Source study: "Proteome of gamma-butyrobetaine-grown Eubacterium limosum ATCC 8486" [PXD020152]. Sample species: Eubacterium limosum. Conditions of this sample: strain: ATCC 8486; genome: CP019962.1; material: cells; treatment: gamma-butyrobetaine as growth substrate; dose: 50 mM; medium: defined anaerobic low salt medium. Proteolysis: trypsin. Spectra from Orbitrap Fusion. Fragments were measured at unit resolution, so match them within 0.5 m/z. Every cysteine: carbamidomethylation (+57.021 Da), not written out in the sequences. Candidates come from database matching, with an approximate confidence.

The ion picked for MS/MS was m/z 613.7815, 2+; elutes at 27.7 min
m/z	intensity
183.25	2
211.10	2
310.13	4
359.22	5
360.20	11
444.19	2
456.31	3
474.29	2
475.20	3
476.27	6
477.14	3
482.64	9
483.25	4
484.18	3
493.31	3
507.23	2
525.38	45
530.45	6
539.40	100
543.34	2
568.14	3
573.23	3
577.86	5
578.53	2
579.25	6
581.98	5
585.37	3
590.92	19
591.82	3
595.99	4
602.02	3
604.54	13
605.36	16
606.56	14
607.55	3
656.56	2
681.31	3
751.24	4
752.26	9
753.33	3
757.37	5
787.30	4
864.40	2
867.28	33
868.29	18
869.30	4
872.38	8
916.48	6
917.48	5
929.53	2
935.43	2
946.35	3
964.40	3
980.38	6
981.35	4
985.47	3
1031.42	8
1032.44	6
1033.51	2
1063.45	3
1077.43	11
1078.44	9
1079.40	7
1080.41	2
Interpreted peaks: 360.20 = y3, 475.20 = y4, 751.24 = y6, 864.40 = y7, 935.43 = y8, 476.27 = b5, 752.26 = b7, 867.28 = b8, 964.40 = b9, 482.64 = b9^2, 1077.43 = b10, 539.40 = b10^2, 946.35 = b9-H2O, 604.54 = prec-H2O^2, 753.33 = b7+i, 868.29 = b8+i, 1078.44 = b10+i
Putative IDs:
1. GHPALEM[+15.9949]DPIM (near certain)
PTMs: oxidation on M7; Monoisotopic mass: 1225.5471 Da; Mass error: +1.1 ppm; Explained intensity: 48%; Bonds covered: 7 of 10; Protein's organism: Eubacterium limosum; Order taken from the database: G1-P3, E6-M7